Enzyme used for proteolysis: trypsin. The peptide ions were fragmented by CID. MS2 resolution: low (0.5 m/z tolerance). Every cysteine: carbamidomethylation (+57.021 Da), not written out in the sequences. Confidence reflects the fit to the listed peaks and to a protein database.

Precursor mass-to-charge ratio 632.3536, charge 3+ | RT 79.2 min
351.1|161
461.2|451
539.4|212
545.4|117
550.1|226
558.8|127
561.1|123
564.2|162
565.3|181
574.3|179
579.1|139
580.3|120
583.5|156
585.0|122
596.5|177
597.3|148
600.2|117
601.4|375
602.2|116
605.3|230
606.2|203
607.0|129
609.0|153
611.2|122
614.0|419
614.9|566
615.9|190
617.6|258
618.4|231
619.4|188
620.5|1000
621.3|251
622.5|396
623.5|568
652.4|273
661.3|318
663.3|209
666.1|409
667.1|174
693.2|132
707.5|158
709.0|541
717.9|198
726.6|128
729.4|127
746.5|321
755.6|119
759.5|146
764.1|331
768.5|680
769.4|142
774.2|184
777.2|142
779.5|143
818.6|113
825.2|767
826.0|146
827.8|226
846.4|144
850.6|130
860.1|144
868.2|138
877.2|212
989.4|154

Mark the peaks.
351.1: y3 +FGK, 565.3: y5 +TL, 779.5: y7 +LT, 850.6: y8 +A, 726.6: y15(2+), 777.2: y16(2+) +T, 827.8: y17(2+) +T, 877.2: y18(2+) +V, 545.4: b6, 729.4: b8 +LA, 558.8: b13(2+), 666.1: b15(2+) +LT, 846.4: b18(2+) +TLF, 764.1: b17-H2O(2+)

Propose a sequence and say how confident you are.
AAVTTTLAGSTAALTTLFGK
Est. probability: 99%

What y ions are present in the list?
y3, y5, y7, y8, y15, y16, y17 and y18.

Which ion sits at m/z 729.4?
Ion: b8. m/z: 729.4. Corresponds to the first 8 residues (AAVTTTLA), charge 1+.

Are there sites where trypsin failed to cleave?
Zero.